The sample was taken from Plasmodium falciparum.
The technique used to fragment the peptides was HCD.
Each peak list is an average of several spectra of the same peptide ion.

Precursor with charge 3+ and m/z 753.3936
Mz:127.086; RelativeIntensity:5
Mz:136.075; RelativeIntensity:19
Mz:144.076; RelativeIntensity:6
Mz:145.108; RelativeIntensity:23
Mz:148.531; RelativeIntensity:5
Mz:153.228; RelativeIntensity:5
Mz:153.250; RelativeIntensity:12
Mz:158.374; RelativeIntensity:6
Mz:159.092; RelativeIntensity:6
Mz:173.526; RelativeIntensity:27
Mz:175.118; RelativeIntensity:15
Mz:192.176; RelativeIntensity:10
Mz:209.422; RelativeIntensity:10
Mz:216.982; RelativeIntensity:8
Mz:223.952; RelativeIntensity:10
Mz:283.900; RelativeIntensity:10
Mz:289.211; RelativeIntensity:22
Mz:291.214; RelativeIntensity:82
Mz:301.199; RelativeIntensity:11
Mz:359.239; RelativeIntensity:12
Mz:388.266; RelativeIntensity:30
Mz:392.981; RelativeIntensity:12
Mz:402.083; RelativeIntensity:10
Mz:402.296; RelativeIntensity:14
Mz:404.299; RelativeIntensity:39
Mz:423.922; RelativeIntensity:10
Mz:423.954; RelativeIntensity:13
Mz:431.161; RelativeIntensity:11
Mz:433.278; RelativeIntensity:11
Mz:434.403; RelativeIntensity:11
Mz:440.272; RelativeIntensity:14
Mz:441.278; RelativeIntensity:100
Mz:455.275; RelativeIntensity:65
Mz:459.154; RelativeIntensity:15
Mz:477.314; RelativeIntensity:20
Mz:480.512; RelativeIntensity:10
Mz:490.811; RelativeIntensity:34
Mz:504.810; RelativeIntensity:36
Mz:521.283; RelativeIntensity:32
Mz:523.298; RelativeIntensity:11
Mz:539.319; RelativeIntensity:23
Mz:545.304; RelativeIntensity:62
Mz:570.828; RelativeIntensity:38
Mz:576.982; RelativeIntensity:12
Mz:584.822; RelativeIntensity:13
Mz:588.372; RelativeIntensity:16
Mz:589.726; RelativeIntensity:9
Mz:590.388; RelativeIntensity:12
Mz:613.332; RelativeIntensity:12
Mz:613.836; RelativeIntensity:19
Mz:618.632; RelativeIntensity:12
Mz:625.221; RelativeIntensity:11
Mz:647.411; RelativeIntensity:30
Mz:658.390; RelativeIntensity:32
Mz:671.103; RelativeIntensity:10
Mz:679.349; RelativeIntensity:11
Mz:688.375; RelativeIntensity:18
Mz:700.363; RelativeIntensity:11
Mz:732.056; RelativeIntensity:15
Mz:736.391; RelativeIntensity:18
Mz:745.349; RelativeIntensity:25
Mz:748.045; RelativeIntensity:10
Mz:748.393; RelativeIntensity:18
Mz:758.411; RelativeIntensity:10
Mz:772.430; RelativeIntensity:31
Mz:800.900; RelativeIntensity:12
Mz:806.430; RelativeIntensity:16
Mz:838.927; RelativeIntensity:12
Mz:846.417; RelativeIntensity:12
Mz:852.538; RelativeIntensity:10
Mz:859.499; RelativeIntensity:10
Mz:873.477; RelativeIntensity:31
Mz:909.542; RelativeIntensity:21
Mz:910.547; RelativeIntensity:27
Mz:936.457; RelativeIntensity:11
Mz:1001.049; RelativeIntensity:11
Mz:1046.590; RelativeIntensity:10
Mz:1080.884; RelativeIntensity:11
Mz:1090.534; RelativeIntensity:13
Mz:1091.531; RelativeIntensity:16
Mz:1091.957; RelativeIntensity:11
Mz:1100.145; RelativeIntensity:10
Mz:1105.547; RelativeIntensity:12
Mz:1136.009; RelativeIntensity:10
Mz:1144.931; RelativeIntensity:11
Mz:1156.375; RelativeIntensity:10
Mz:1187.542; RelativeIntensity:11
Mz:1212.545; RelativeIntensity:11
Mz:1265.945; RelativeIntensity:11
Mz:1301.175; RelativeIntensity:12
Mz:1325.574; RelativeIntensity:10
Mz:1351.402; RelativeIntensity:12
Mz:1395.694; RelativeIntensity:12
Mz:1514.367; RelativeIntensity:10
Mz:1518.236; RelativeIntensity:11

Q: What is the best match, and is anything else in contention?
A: (itraq4)-FK(itraq4)TPFVC(cam)GC(cam)TNLGEALR
Certainty: very high

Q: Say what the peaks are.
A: tag ion at 145.11, y1+ at 175.12, y3+ at 359.24, b5++ at 455.28, b6++ at 504.81, y5+ at 545.30, b7++ at 584.82, b8++ at 613.33, b3-H2O+ at 647.41, y6+ at 658.39, y7+ at 772.43, b11++ at 800.90, y8+ at 873.48, b5+ at 909.54, y10+ at 1090.53, y10+ iso1 at 1091.53

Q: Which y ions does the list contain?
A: y1, y3, y5, y6, y7, y8 and y10.

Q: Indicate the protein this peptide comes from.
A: Pyridoxal 5'-phosphate synthase subunit Pdx1 (pdx1, C6KT50), residues 123 to 139.

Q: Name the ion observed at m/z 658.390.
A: For m/z 658.390, the assignment is y6+: the last 6 residues (LGEALR), charge 1+.